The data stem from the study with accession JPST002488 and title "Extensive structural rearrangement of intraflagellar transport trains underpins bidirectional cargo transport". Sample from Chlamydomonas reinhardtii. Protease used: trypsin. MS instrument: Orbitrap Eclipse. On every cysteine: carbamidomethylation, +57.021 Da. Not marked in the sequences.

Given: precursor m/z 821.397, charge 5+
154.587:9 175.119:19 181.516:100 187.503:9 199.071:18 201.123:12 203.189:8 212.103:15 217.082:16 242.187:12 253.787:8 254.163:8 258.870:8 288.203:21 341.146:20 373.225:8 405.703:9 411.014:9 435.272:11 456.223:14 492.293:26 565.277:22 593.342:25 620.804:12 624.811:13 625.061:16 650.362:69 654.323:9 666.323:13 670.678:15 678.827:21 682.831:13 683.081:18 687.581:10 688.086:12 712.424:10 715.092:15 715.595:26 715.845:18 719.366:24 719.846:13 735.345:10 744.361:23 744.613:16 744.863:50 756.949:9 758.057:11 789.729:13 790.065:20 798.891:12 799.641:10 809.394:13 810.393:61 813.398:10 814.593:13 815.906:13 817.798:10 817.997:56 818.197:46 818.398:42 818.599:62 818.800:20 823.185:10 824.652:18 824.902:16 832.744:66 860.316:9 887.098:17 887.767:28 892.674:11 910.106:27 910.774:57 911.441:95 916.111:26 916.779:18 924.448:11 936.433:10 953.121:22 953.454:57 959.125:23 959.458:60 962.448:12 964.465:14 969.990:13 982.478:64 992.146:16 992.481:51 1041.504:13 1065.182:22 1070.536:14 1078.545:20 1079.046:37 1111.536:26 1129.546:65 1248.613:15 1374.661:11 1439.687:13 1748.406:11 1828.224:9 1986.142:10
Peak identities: {"y_1": 175.119, "b_2": 242.187, "y_2": 288.203, "internal-PNE": 341.146, "y_7 2+": 405.703, "y_3": 435.272, "y_8 2+": 456.223, "y_4": 492.293, "y_10 2+": 565.277, "y_5": 593.342, "y_6": 650.362, "b_6": 712.424, "b_19 3+": 719.366, "b_21 3+": 789.729, "b_21 3+ M+1": 790.065, "y_7": 810.393, "prec-H2O 5+": 817.798, "prec-NH3 5+": 817.997, "prec-NH3 5+ M+1": 818.197, "prec-NH3 5+ M+2": 818.398, "prec-NH3 5+ M+3": 818.599, "b_22 3+": 832.744, "b_23 3+": 887.098, "y_8": 911.441, "b_24 3+": 916.111, "b_25 3+": 959.125, "b_25 3+ M+1": 959.458, "y_9-H2O": 964.465, "y_9": 982.478, "b_26 3+": 992.146, "b_26 3+ M+1": 992.481, "b_19 2+": 1078.545, "b_19 2+ M+1": 1079.046, "y_10-H2O": 1111.536, "y_10": 1129.546, "b_22 2+": 1248.613}
Assignment: LKEELVQTAHNDKINGM[Oxidation]AFPNEYSEVFATCGTGFIR
Confidence: firm, 99%
Modified residues: oxidation on M17; Formula: C180H276N48O58S2; Calculated mass: 4101.9565 Da; Neutral mass: 4101.949 Da; Order not fixed by the main ion series: L1-K2, E3-V6, Q7-F19, P20-N21